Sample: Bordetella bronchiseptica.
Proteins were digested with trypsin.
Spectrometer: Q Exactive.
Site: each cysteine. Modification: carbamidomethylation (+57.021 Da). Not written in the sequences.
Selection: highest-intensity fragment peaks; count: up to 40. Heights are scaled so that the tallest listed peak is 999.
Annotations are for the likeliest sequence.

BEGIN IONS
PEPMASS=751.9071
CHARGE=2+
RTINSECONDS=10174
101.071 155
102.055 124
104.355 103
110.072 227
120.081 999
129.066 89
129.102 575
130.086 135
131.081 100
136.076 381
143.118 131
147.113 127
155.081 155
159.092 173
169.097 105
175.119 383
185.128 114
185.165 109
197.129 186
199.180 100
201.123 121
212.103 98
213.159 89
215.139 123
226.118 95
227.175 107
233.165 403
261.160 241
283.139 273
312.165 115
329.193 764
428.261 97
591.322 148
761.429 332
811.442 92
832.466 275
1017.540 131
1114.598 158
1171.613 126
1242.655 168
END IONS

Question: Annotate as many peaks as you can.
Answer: 175.119 = y1 +R; 329.193 = y3 +PG; 428.261 = y4 +V; 591.322 = y5 +Y; 761.429 = y7 +GI; 832.466 = y8 +A; 1017.540 = y10 +GQ; 1114.598 = y11 +P; 1171.613 = y12 +G; 1242.655 = y13 +A; 261.160 = b2 +FL; 312.165 = y3-NH3; 233.165 = a2; 129.066 = int(AG); 155.081 = int(GP); 185.128 = int(LA); 197.129 = int(VP); 212.103 = int(GPG); 226.118 = int(AGP); 283.139 = int(PGQ); 101.071 = imm. Q; 120.081 = imm. F; 136.076 = imm. Y

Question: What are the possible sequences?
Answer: FLAGPGQAGIYVPGR [very strong]